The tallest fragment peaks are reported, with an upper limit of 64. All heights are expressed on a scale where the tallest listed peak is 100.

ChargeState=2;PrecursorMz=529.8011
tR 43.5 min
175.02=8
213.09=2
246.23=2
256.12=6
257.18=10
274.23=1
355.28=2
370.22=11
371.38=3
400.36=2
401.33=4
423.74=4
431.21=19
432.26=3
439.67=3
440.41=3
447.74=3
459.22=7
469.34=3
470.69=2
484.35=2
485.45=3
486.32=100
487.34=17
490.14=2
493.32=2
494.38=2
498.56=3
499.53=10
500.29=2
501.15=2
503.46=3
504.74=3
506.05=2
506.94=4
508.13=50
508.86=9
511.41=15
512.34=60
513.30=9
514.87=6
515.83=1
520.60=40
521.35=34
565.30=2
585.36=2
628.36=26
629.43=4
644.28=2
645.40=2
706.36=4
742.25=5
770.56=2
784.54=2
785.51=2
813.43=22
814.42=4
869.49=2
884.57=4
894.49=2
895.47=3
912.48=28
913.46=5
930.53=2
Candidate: (+43.01)-TLRVDGGAVK, probability 80%; or something unlisted, probability 20%
Observed mass: 1057.588 Da
What each peak is:
y8^2 401.33
y5 431.21
y5 iso1 432.26
b4 513.30
prec-H2O^2 520.60
b5 628.36
b5 iso1 629.43
b7 742.25
b8 813.43
b8 iso1 814.42
b9-H2O 894.49
b9-NH3 895.47
b9 912.48
b9 iso1 913.46

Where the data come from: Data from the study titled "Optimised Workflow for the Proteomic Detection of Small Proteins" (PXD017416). The origin of the sample is Bacillus subtilis subsp. subtilis str. 168. Experimental condition: strain: 168 trp+; material: cells; extract: Lys-C digest; method: LTQ Orbitrap Elite, CID. Fragmentation was done with CID. MS2 resolution: low (0.5 m/z tolerance).